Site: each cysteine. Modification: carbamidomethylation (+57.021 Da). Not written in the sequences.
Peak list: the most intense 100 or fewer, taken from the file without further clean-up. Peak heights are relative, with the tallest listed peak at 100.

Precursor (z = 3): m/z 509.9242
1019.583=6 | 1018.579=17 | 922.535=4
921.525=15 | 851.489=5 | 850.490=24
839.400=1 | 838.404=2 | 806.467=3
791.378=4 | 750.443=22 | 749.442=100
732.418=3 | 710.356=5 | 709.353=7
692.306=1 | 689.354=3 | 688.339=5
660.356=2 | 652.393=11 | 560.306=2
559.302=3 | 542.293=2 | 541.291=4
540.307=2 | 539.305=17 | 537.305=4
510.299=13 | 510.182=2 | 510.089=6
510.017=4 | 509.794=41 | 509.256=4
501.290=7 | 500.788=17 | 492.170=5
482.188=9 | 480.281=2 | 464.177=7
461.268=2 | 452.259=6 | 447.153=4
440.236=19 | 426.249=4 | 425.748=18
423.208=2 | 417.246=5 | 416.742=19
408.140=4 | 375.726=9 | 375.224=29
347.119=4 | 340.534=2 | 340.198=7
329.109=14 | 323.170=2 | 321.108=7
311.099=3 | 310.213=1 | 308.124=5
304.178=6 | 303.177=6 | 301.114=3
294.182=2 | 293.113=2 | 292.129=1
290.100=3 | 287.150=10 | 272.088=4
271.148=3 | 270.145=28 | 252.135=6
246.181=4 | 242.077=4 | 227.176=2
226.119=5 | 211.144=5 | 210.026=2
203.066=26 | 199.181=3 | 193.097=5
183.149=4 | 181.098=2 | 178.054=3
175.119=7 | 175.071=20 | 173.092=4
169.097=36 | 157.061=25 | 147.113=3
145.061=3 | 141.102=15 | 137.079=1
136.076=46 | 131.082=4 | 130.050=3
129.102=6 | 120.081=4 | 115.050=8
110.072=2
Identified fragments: 175.119 y_1 +R; 303.177 y_2 +Q; 440.236 y_3 +H; 539.305 y_4 +V; 652.393 y_5 +L; 749.442 y_6 +P; 375.224 y_6(2+); 850.490 y_7 +T; 425.748 y_7(2+); 921.525 y_8 +A; 461.268 y_8(2+); 1018.579 y_9 +P; 203.066 b_2 +SD; 290.100 b_3 +S; 347.119 b_4 +G; 423.208 y_3-17; 732.418 y_6-17; 416.742 y_7-18(2+); 452.259 y_8-18(2+); 500.788 y_9-18(2+); 272.088 b_3-18; 329.109 b_4-18; 492.170 b_5-18; 175.071 a_2; 141.102 int(PA-28); 145.061 int(SG); 169.097 int(PA); 173.092 int(AT); 183.149 int(PL-28); 211.144 int(PL); 252.135 int(PAT-18); 270.145 int(PAT); 308.124 int(SGY); 310.213 int(PLV); 480.281 int(PATPL); 110.072 imm H; 136.076 imm Y; 137.079 imm Y 13C; 271.148 int(PAT) 13C; 375.726 y_6(2+) 13C; 417.246 y_7-18(2+) 13C; 426.249 y_7(2+) 13C; 501.290 y_9-18(2+) 13C; 540.307 y_4 13C; 750.443 y_6 13C; 851.489 y_7 13C; 922.535 y_8 13C; 1019.583 y_9 13C
First choice: SDSGYPATPLVHQR (0.99)
Modifications: none | Molecular formula: C66H102N20O22 | Theoretical neutral mass: 1526.7478 Da | Mass error: +2.0 ppm | Matched intensity: 69% | Cleavages seen: 12 of 13 | Stretches of unproven order: S1-D2

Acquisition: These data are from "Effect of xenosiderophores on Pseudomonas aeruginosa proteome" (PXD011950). Sample species: Pseudomonas aeruginosa PAO1. Conditions of this sample: strain: PAO1; material: cell lysate; medium: iron-starvation medium. Digestion of the proteins employed trypsin. Acquisition instrument: Q Exactive.